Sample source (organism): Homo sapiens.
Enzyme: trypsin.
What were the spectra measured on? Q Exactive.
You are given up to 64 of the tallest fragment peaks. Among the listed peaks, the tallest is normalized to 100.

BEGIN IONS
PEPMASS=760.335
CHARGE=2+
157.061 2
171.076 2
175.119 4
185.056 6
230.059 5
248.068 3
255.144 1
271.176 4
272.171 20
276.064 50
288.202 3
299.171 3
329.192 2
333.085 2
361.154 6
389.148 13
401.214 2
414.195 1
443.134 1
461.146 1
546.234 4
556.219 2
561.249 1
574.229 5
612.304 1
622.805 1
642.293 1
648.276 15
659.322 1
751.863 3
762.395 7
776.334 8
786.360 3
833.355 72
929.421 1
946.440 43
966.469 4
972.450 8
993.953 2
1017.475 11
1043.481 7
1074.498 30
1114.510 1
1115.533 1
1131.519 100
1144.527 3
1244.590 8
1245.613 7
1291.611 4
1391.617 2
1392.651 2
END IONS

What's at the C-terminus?
Residue: arginine (R).

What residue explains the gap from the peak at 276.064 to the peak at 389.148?
The distance between the peaks is 113.084, which fits the residue mass of leucine or isoleucine (L/I), 113.084.

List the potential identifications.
{"C[Carbamidomethyl]DIGGALGQSC[Carbamidomethyl]EPR": "firm, 99%"}

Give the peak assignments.
y1 (175.12) | y2 (272.17) | y3 (401.21) | y4 (561.25) | y5 (648.28) | y6 (776.33) | y7 (833.36) | y8 (946.44) | y9 (1017.48) | y10 (1074.50) | y11 (1131.52) | y12(2+) (622.81) | b2 (276.06) | b3 (389.15) | b6 (574.23) | y2-NH3 (255.14) | y8-NH3 (929.42) | b6-H2O (556.22) | a2 (248.07) | a3 (361.15) | a6 (546.23) | int LGQ (299.17)

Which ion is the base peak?
The signal at m/z 1131.519 corresponds to y11, namely the last 11 residues (GGALGQSCEPR), charge 1+.

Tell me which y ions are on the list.
y1, y2, y3, y4, y5, y6, y7, y8, y9, y10, y11 and y12.

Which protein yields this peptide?
Laminin subunit alpha-5 (LAMA5, O15230), residues 831 to 844.

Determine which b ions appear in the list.
b2, b3 and b6.